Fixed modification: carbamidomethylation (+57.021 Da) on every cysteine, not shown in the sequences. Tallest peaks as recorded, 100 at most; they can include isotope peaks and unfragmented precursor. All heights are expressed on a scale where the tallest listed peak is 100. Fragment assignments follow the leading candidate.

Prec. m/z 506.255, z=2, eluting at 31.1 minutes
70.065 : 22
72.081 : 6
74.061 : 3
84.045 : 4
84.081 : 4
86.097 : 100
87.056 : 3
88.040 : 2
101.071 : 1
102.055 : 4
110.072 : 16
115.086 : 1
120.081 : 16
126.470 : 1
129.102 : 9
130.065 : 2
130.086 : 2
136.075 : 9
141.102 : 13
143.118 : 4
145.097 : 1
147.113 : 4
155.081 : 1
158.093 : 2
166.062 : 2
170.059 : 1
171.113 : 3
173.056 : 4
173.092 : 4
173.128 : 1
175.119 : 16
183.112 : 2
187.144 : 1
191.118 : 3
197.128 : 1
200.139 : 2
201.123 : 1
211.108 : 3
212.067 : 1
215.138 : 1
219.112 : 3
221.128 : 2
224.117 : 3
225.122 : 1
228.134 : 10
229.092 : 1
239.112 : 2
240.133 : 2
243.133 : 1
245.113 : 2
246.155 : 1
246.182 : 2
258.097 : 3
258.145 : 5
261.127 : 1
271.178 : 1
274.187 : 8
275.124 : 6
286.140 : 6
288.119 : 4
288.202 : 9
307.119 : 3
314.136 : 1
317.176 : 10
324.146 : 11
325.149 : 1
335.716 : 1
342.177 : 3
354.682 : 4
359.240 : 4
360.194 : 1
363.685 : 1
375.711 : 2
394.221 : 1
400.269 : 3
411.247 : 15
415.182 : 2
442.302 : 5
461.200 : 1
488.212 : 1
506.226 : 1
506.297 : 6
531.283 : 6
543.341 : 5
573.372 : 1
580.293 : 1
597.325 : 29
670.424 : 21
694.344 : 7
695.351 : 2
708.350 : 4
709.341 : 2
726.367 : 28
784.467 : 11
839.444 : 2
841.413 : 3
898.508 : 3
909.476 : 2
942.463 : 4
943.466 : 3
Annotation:
  175.12 y(1) +R
  274.19 y(2) +V
  411.25 y(3) +H
  597.33 y(4) +W
  726.37 y(5) +E
  363.69 y(5) 2+
  839.44 y(6) +I
  173.06 b(2) +DG
  286.14 b(3) +I
  415.18 b(4) +E
  158.09 y(1)-NH3
  394.22 y(3)-NH3
  580.29 y(4)-NH3
  708.35 y(5)-H2O
  709.34 y(5)-NH3
  354.68 y(5)-H2O 2+
  88.04 a(1)
  258.15 a(3)
  143.12 internal-GI-CO
  171.11 internal-GI
  215.14 internal-IE-CO
  225.12 internal-IE-H2O
  243.13 internal-IE
  324.15 internal-WH
  72.08 V immonium
  84.05 E-H2O immonium
  86.10 L/I immonium
  102.06 E immonium
  110.07 H immonium
  325.15 internal-WH isotope
Best hit: DGIEWHVR
Estimated confidence: 0.99
Chemical formula: C45H66N14O13
Intensity explained: 51%
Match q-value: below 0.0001
Protein: Protein phosphatase methylesterase 1 (SMACR_00231, A0A8S9A1D1)
Position in protein: 300-307
Taxon: Sordaria macrospora
Stretches of unproven order: D1-G2
Probably mixed in: INNPTILAR [z=2] - b(2) 228.13, y(2) 246.16, b(3) 342.18, y(3) 359.24, y(5) 573.37, y(6) 670.42, y(7) 784.47, y(8) 898.51

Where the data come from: Biological source: Sordaria macrospora. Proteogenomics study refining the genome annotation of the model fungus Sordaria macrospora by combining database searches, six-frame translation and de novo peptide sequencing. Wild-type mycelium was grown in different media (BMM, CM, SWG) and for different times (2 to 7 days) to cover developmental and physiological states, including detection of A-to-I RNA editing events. Experimental condition: strain: R19027 (wild type); genotype: wild type; genome: PRJNA391581; material: mycelium; time: 7 days; medium: BMM liquid medium; method: trypsin digestion, pH 8. Proteolytic enzyme: trypsin.